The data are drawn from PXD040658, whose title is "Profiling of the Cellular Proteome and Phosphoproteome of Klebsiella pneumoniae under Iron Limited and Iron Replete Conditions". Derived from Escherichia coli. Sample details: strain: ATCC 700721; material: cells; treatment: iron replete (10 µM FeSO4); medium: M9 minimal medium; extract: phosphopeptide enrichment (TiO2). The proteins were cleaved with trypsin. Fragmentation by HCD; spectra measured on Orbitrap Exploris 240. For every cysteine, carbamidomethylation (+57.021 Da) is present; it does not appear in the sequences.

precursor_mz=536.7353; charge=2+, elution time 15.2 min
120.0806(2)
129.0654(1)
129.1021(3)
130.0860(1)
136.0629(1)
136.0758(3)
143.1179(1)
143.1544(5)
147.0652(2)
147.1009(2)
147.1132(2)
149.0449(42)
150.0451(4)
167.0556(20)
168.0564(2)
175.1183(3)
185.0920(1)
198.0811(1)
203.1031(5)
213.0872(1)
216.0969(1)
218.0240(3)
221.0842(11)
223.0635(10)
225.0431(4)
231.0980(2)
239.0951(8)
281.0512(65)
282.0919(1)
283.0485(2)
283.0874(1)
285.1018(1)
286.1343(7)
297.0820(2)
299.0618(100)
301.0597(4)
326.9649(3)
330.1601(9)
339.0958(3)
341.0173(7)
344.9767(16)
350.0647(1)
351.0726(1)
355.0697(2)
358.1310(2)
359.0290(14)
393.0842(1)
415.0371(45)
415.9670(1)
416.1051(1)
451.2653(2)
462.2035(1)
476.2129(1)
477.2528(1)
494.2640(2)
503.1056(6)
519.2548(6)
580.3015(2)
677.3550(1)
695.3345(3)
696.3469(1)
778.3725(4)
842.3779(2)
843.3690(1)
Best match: TEM[+15.9949]DEYIR (90%)
PTMs: oxidation on M3
Molecular formula: C44H69N11O18S
Calculated monoisotopic mass: 1071.4543 Da
Error: +1.7 ppm
Backbone bonds with an ion: 5 of 7
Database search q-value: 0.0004
Taxon: Escherichia coli
Measured neutral mass: 1071.456 Da
Peak assignments: 136.08 -> imm(Y); 175.12 -> y1; 203.10 -> a2; 213.09 -> b2-H2O; 231.10 -> b2; 451.27 -> y3; 580.30 -> y4; 695.33 -> y5; 778.37 -> y6-CH4SO; 842.38 -> y6